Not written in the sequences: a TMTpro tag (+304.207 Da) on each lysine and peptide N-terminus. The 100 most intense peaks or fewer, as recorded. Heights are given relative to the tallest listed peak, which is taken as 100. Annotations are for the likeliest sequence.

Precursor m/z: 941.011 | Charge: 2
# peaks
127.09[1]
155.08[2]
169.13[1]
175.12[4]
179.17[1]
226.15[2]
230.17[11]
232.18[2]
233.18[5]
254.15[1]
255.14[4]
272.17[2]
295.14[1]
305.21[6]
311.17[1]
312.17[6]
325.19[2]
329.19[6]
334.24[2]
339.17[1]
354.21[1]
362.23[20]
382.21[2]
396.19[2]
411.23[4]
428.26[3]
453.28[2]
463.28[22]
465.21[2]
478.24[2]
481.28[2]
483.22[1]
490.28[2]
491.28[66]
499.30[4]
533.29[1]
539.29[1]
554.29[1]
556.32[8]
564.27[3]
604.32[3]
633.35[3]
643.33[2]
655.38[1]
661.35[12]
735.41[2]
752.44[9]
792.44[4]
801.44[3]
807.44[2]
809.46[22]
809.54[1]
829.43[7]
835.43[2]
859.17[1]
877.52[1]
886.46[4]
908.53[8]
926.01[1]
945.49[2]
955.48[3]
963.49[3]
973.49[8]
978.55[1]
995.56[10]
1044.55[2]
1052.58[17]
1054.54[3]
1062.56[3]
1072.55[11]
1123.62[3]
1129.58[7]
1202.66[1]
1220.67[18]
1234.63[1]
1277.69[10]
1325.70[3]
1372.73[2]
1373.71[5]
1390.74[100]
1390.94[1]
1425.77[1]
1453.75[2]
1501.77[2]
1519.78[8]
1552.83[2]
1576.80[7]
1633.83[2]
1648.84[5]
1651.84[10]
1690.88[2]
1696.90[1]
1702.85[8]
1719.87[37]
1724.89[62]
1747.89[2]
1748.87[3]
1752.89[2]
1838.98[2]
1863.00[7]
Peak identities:
mz,ion
127.09,int. GP-CO
155.08,int. GP
175.12,y1
254.15,int. VGP
255.14,y2-NH3
272.17,y2
305.21,whole tag
311.17,int. GPVG
312.17,y3-NH3
325.19,int. PVGA
329.19,y3
334.24,a1
339.17,int. P[+15.9949]GPA
362.23,b1
396.19,int. P[+15.9949]GPAG
411.23,y4-NH3
428.26,y4
463.28,a2
481.28,int. PVGAVG
483.22,int. P[+15.9949]GPAGS
491.28,b2
499.30,y5
539.29,y6-NH3
556.32,y6
604.32,b3
633.35,a4
643.33,b4-H2O
655.38,y7
661.35,b4
735.41,y8-NH3
752.44,y8
792.44,y9-NH3
801.44,a6
809.46,y9
829.43,b6
886.46,b7
908.53,y10
945.49,a8
955.48,b8-H2O
973.49,b8
995.56,y11
1044.55,a9
1052.58,y12
1054.54,b9-H2O
1072.55,b9
1123.62,y13
1129.58,b10
1202.66,y14-H2O
1220.67,y14
1277.69,y15
1325.70,b12
1372.73,y16-H2O
1373.71,y16-NH3
1390.74,y16
1425.77,a14
1453.75,b14
1501.77,y17-H2O
1519.78,y17
1552.83,b15
Best match: GEP[+15.9949]GPAGSVGPVGAVGPR
Certainty: highly likely, 90%
Modifications: oxidation on P3; Chemical formula: C75[13C]7H134N22[15N]2O26; Calculated monoisotopic mass: 1880.0077 Da; Matched intensity: 69%; Backbone bonds with an ion: 17 of 17; Protein match: Collagen alpha-2(I) chain (Col1a2, Q01149)

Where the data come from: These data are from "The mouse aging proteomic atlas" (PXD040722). Sample source (organism): Mus musculus. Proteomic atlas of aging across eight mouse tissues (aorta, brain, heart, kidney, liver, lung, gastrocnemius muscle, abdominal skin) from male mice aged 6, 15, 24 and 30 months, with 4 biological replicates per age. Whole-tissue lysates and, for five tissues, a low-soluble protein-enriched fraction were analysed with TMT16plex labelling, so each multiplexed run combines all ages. Conditions of this sample: strain: C57BL/6J; genotype: wild type; mixed in run: ages 6, 15, 24 and 30 months. Cleavage enzyme: trypsin. Acquired on Orbitrap Fusion Lumos.